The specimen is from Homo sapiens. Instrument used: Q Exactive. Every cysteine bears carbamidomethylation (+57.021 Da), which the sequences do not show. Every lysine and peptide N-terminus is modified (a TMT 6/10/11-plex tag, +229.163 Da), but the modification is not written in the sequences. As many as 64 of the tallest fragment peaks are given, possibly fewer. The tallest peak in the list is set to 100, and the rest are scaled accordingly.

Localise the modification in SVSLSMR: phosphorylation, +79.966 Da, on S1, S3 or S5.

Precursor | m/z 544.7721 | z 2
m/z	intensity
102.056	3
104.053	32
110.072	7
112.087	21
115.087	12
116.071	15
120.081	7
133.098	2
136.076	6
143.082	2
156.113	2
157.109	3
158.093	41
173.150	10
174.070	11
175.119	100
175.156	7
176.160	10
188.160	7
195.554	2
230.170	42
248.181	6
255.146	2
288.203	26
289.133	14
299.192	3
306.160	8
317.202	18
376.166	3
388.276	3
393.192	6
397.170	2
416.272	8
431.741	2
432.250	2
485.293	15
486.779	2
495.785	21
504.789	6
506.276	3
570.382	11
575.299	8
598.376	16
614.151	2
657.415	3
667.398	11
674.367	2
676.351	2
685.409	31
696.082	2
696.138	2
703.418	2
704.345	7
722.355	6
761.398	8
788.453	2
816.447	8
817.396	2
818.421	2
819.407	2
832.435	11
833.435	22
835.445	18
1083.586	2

It is on S3, making the peptide SVS(+79.97)LSMR. The ion evidence from b1+ at 317.202 and b2+ at 416.272 matches a modified S3 and not a modification on S1. With the modification on S3 there is a fit to y3+ at 393.192 and y4+ at 506.276; with it on S5 there is not.

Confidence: confident
Peak annotations:
m/z 104.053: imm. M
m/z 112.087: imm. R-NH3
m/z 157.109: y1-H2O+
m/z 158.093: y1-NH3+
m/z 175.119: y1+
m/z 230.170: whole tag
m/z 289.133: y2-NH3+
m/z 306.160: y2+
m/z 317.202: b1+
m/z 376.166: y3-NH3+
m/z 388.276: a2+
m/z 393.192: y3+
m/z 416.272: b2+
m/z 485.293: b3-H3PO4+
m/z 495.785: precursor-H3PO4++
m/z 506.276: y4+
m/z 575.299: y5-H3PO4+
m/z 598.376: b4-H3PO4+
m/z 674.367: y6-H3PO4+
m/z 685.409: b5-H3PO4+
m/z 816.447: b6-H3PO4+